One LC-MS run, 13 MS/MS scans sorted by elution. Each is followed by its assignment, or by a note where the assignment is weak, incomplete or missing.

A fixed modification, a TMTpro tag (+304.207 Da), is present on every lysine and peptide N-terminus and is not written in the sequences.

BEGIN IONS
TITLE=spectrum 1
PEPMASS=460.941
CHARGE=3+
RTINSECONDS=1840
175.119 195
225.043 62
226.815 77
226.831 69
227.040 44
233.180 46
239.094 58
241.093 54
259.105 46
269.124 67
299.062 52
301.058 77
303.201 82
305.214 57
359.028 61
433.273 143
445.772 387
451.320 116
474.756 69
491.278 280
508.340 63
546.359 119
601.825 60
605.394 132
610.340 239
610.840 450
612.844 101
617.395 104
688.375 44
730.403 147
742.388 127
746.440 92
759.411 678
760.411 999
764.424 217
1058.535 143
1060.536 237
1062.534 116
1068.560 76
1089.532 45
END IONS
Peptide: ADERPGK
Chance of being right: 95%
PTMs: only the fixed ones; Formula: C47[13C]14H103N13[15N]4O18; Calculated monoisotopic mass: 1379.8018 Da; Bonds covered: 4 of 6
Labelled peaks: y(5)^2 at 445.772; b(2) at 491.278; y(3) at 605.394; y(1) at 451.320; y(3)^2 at 303.201; y(2) at 508.340; cleaved tag at 305.214

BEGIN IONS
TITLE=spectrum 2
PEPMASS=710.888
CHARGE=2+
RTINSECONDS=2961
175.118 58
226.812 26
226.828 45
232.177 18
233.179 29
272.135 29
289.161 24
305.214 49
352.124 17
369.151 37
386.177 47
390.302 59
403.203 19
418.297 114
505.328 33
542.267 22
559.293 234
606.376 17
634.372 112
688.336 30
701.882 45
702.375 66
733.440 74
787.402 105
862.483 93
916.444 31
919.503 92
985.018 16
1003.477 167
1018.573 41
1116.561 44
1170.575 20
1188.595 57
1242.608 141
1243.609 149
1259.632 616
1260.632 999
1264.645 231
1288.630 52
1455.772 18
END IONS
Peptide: LSEVEGVNNR
Chance of being right: 99%
PTMs: only the fixed ones; Formula: C53[13C]7H102N16[15N]2O21; Calculated monoisotopic mass: 1419.7642 Da; Bonds covered: 9 of 9
Labelled peaks: y(5) at 559.293; y(9) at 1003.477; b(1) at 418.297; b(3) at 634.372; y(7) at 787.402; b(5) at 862.483; b(6) at 919.503; b(4) at 733.440; precursor-NH3^2 at 702.375; a(1) at 390.302; y(1) at 175.118; cleaved tag at 305.214; y(3)-NH3 at 386.177; precursor-H2O^2 at 701.882; b(7) at 1018.573; b(2) at 505.328; y(8) at 916.444; y(6) at 688.336; y(2)-NH3 at 272.135; y(2) at 289.161; y(5)-NH3 at 542.267; y(3) at 403.203; a(3) at 606.376

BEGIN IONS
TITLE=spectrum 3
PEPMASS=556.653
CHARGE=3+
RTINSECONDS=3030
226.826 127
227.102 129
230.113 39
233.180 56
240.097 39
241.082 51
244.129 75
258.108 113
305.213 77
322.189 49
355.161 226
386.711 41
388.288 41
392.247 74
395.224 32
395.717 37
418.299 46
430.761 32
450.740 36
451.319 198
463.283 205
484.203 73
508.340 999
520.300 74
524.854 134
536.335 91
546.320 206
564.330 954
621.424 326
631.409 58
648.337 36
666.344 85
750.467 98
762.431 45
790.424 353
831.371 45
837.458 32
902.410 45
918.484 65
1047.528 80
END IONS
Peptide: SATPEQELGK
Chance of being right: 99%
PTMs: only the fixed ones; Formula: C60[13C]14H124N14[15N]4O24; Calculated monoisotopic mass: 1666.9387 Da; Bonds covered: 8 of 9
Labelled peaks: y(2) at 508.340; b(3) at 564.330; b(5) at 790.424; y(3) at 621.424; int. PEQ at 355.161; b(3)-H2O at 546.320; b(2) at 463.283; y(1) at 451.319; int. PE at 227.102; int. EQ at 258.108; y(4) at 750.467; a(3) at 536.335; b(7) at 1047.528; cleaved tag at 305.213; b(1) at 392.247; int. PEQE at 484.203; b(6) at 918.484; a(5) at 762.431; int. EQ-CO at 230.113; int. EQ-H2O at 240.097; y(5)-H2O^2 at 430.761

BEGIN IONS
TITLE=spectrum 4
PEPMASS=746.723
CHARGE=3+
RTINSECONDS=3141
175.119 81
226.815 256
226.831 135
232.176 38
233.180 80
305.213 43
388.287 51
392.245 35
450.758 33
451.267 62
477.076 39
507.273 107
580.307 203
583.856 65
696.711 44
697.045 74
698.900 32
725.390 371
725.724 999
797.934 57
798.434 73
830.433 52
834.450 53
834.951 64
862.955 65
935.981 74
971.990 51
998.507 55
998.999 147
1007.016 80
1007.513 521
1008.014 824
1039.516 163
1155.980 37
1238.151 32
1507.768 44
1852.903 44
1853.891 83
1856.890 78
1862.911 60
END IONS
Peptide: SDNLKTEM[Oxidation]DEYIR
Chance of being right: 90%
PTMs: oxidation on M8; Formula: C83[13C]14H158N20[15N]4O33S; Calculated monoisotopic mass: 2237.1495 Da; Bonds covered: 7 of 12
Labelled peaks: precursor-CH4SO^3 at 725.390; y(4) at 580.307; b(2) at 507.273; y(1) at 175.119; b(5)^2 at 583.856; y(3) at 451.267; cleaved tag at 305.213; b(1) at 392.245; b(7)^2 at 698.900

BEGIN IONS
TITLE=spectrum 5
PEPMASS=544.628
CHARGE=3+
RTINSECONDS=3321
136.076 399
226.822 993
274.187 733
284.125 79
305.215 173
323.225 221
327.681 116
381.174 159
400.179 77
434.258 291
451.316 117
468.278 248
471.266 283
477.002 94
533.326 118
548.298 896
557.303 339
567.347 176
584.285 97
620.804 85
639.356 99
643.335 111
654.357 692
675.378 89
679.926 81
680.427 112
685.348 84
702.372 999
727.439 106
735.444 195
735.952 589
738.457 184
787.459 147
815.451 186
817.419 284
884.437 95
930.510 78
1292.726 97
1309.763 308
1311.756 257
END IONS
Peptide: ENPGIYPPADVR
Chance of being right: 99%
PTMs: only the fixed ones; Formula: C67[13C]7H115N17[15N]2O22; Calculated monoisotopic mass: 1630.8640 Da; Bonds covered: 7 of 11
Labelled peaks: b(4) at 702.372; b(2) at 548.298; y(2) at 274.187; y(6) at 654.357; immonium Y at 136.076; y(5) at 557.303; b(1) at 434.258; y(7) at 817.419; b(5) at 815.451; cleaved tag at 305.215; int. PPAD at 381.174; a(5) at 787.459; y(6)^2 at 327.681; b(4)-NH3 at 685.348; int. PAD at 284.125; y(8) at 930.510

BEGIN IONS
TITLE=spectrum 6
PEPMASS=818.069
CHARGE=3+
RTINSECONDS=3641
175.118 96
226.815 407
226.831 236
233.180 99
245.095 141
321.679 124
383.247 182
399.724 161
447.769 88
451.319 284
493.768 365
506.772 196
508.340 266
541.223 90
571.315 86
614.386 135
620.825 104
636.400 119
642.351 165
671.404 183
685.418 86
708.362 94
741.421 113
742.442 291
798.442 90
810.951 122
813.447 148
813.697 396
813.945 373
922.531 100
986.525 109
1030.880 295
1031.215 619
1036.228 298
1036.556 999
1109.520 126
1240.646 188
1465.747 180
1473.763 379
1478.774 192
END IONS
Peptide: SNMASADQPSVMDEAYK
Chance of being right: 90%
PTMs: only the fixed ones; Formula: C91[13C]14H168N22[15N]4O36S2; Calculated monoisotopic mass: 2451.1907 Da; Bonds covered: 5 of 16
Labelled peaks: y(1) at 451.319; y(2) at 614.386; b(8) at 1109.520; b(4) at 708.362; y(3) at 685.418
Probably mixed in: HEAVGVDLDPEPM[Oxidation]AYGK/3 at m/z 818.09, with y(2) at 508.340; b(2) at 571.315; b(3) at 642.351; y(3) at 671.404; b(4) at 741.421; y(4) at 742.442; b(5) at 798.442; y(6) at 986.525; b(9) at 1240.646

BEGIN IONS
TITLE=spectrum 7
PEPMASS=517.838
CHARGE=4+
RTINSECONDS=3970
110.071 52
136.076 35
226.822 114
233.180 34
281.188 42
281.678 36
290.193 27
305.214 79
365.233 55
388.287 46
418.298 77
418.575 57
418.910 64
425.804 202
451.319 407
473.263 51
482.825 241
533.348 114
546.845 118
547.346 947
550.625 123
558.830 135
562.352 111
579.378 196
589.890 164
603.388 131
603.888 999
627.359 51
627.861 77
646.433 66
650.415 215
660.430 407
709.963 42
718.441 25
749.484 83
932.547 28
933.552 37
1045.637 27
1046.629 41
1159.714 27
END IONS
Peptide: LKNELIVAQK
Chance of being right: 99%
PTMs: only the fixed ones; Formula: C76[13C]21H169N17[15N]6O24; Calculated monoisotopic mass: 2067.3237 Da; Bonds covered: 9 of 9
Labelled peaks: b(5)^2 at 603.888; b(4)^2 at 547.346; b(6)^2 at 660.430; y(1) at 451.319; b(3)^2 at 482.825; y(3) at 650.415; b(2)^2 at 425.804; y(2) at 579.378; y(2)-NH3 at 562.352; y(4) at 749.484; cleaved tag at 305.214; b(1) at 418.298; b(7)^2 at 709.963; y(2)-NH3^2 at 281.678; y(2)^2 at 290.193

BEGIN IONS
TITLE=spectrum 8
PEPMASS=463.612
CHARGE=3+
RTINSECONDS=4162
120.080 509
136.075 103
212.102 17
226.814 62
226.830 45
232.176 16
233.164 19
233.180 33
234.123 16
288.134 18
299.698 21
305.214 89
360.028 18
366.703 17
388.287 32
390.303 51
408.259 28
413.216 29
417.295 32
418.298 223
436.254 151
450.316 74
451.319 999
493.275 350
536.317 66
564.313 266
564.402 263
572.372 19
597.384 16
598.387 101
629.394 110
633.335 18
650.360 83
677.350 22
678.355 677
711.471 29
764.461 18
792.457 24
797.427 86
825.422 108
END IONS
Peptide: MGANFLK
Chance of being right: 99%
PTMs: only the fixed ones; Formula: C51[13C]14H107N11[15N]4O15S; Calculated monoisotopic mass: 1387.8143 Da; Bonds covered: 6 of 6
Labelled peaks: y(1) at 451.319; b(4) at 678.355; immonium F at 120.080; b(2) at 493.275; b(3) at 564.313; y(2) at 564.402; b(1) at 436.254; b(5) at 825.422; cleaved tag at 305.214; a(5) at 797.427; a(4) at 650.360; a(3) at 536.317; y(3) at 711.471; a(1) at 408.259

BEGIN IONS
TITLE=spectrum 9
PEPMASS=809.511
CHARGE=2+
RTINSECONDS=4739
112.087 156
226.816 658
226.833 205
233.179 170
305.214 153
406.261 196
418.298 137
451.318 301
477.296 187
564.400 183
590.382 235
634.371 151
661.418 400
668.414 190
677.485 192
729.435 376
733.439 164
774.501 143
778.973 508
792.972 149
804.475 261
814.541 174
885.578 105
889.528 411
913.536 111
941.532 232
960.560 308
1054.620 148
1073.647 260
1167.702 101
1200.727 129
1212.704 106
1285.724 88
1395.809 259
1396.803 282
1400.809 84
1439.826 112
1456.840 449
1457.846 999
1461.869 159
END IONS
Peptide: LSEVAHLLK
Chance of being right: 99%
PTMs: only the fixed ones; Formula: C62[13C]14H130N14[15N]4O19; Calculated monoisotopic mass: 1617.0111 Da; Bonds covered: 7 of 8
Labelled peaks: y(1) at 451.318; b(5) at 804.475; b(6) at 941.532; y(3) at 677.485; y(2) at 564.400; y(4) at 814.541; b(4) at 733.439; cleaved tag at 305.214; b(3) at 634.371; b(7) at 1054.620; b(1) at 418.298; y(8) at 1200.727; a(6) at 913.536; y(5) at 885.578; b(8) at 1167.702

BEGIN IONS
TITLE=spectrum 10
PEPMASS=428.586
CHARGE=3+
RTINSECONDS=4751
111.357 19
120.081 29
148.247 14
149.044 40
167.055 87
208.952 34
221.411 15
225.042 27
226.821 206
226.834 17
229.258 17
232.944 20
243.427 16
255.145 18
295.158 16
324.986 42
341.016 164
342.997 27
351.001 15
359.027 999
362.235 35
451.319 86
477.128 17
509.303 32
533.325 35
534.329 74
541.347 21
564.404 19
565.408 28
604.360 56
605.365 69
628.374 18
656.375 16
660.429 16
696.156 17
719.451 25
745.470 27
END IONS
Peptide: GFFSGVIPR
Chance of being right: 55%
Other possibilities: GFFSGVLPR (30%)
Labelled peaks under the best match: b(1) at 362.235; b(2) at 509.303; immonium F at 120.081; y(5) at 541.347; y(2)-NH3 at 255.145; y(6) at 628.374; b(3) at 656.375

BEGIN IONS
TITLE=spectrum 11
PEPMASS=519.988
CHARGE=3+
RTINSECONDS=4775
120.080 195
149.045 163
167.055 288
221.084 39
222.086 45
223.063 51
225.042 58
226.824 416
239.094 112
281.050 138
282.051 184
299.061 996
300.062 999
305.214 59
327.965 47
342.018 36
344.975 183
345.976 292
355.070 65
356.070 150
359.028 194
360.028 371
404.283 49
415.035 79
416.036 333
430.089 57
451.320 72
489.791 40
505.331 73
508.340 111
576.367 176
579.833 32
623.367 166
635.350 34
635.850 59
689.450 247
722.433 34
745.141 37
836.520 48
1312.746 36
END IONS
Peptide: VTALFVDGK
Chance of being right: 99%
PTMs: only the fixed ones; Formula: C60[13C]14H122N12[15N]4O19; Calculated monoisotopic mass: 1556.9423 Da; Bonds covered: 8 of 8
Labelled peaks: b(4) at 689.450; immonium F at 120.080; b(3) at 576.367; y(3) at 623.367; y(2) at 508.340; b(2) at 505.331; y(1) at 451.320; cleaved tag at 305.214; b(1) at 404.283; b(5) at 836.520; y(4) at 722.433

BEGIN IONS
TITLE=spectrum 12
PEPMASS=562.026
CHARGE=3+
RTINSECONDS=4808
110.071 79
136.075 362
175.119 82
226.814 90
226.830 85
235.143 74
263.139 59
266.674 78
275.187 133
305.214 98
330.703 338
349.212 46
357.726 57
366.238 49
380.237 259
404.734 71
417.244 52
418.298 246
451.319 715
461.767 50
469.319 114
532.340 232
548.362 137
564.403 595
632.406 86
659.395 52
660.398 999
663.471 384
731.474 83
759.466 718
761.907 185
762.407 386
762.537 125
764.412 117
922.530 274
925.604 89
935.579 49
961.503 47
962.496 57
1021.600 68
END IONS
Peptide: INQVYVVLK
Chance of being right: 99%
PTMs: only the fixed ones; Formula: C67[13C]14H136N14[15N]4O19; Calculated monoisotopic mass: 1683.0580 Da; Bonds covered: 8 of 8
Labelled peaks: b(3) at 660.398; b(4) at 759.466; y(1) at 451.319; y(2) at 564.403; y(3) at 663.471; immonium Y at 136.075; b(5) at 922.530; b(1) at 418.298; b(2) at 532.340; y(4) at 762.537; cleaved tag at 305.214; y(5) at 925.604; a(3) at 632.406; a(4) at 731.474; int. VY-CO at 235.143; b(6) at 1021.600; int. VY at 263.139

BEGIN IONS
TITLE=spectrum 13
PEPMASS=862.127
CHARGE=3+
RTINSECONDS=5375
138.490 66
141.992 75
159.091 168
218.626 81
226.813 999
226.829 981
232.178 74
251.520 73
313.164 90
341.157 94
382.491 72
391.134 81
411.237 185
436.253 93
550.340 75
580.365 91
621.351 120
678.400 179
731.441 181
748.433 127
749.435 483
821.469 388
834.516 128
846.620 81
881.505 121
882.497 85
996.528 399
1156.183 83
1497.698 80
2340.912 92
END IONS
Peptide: NTTLFDPGWWQLPGSEK
Chance of being right: 90%
PTMs: only the fixed ones; Formula: C108[13C]14H180N24[15N]4O33; Calculated monoisotopic mass: 2583.3619 Da; Bonds covered: 5 of 16
Labelled peaks: b(6) at 996.528; y(5) at 821.469; y(5)^2 at 411.237; immonium W at 159.091; b(5) at 881.505; b(3) at 621.351; int. PGW at 341.157; y(2) at 580.365

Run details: Protein digestion was performed with trypsin. Which instrument? Orbitrap Fusion Lumos.